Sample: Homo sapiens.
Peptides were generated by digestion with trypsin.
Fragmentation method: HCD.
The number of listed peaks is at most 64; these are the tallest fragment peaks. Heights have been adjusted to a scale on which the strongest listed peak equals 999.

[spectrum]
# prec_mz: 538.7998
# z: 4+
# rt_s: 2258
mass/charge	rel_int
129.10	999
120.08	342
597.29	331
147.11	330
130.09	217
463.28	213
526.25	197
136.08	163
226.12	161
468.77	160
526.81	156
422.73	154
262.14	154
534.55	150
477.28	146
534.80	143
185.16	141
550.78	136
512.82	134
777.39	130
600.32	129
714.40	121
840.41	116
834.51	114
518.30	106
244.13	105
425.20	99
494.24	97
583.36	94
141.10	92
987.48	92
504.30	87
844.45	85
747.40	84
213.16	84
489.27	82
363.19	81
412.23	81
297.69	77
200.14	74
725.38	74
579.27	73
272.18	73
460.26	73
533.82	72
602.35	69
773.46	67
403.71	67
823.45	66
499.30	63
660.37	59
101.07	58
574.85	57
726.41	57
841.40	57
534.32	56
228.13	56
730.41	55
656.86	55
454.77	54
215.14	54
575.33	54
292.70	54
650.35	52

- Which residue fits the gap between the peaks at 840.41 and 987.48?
  Gap 147.07: phenylalanine (F), residue mass 147.07.

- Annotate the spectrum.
  y1	147.11
y2	262.14
y3	425.20
y4	526.25
y5	597.29
y6	725.38
y6++	363.19
y7	840.41
y8	987.48
y8++	494.24
y9++	550.78
y10++	600.32
y11++	656.86
b4	499.30
b8++	477.28
b9++	526.81
b10++	583.36
b12++	714.40
y1-H2O	129.10
y1-NH3	130.09
y2-H2O	244.13
y5-H2O	579.27
b2-NH3++	120.08
b5-H2O++	297.69
b7-NH3	823.45
b7-NH3++	412.23
b8-NH3++	468.77
b9-NH3++	518.30
b10-NH3++	574.85
prec-NH3++++	534.55
LV-CO internal	185.16
KA internal	200.14
LV internal	213.16
LN internal	228.13
imm. Y	136.08
prec-NH3++++ 13C	534.80

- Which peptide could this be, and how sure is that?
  {"VRDKLNNLVLFDKATYDK": "confident"}